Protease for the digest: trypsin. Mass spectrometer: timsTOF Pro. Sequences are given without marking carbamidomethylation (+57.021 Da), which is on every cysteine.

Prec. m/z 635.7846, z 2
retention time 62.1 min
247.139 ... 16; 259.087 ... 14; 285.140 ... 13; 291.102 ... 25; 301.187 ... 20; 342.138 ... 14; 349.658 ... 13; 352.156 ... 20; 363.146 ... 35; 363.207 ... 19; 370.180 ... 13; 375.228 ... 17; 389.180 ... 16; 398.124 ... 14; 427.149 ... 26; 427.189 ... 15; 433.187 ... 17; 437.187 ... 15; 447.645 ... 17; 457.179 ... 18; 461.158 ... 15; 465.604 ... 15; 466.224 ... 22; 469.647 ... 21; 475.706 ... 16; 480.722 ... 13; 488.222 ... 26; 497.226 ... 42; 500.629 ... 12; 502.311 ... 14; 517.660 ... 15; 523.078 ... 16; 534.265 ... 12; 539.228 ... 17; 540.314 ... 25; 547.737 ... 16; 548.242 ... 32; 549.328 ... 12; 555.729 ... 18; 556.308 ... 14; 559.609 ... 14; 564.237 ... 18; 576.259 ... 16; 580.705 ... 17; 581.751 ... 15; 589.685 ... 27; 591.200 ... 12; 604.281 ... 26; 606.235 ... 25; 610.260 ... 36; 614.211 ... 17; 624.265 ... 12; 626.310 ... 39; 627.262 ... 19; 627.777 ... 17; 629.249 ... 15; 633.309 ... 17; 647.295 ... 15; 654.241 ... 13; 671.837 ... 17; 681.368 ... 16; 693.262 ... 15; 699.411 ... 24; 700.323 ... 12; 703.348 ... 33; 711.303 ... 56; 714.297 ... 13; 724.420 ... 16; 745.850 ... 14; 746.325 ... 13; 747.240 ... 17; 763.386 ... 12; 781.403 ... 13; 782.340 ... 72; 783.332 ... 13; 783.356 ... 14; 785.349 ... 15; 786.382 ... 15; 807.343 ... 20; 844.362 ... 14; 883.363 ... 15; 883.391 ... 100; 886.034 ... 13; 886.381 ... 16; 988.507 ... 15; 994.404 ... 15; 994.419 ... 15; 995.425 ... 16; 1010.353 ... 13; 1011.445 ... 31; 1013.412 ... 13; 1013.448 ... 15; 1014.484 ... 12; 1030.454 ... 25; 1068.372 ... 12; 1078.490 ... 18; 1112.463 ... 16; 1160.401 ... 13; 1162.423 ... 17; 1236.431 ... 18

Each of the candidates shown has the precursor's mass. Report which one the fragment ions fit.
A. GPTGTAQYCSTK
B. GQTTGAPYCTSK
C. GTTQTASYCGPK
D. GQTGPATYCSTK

C
The matched b and y ions number 0 for A, 1 for B, 6 for C and 0 for D.

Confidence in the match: confident
Peak annotations: y3 = 301.187, y8-H2O^2+ = 433.187, y9-H2O^2+ = 497.226, y10-H2O^2+ = 547.737, y10-NH3^2+ = 548.242, y5 = 624.265, parent-NH3^2+ = 627.262, b7 = 647.295, y6 = 711.303, y7 = 782.340, y8 = 883.391, y9-NH3 = 994.419, y9-NH3 M+1 = 995.425, y9 = 1011.445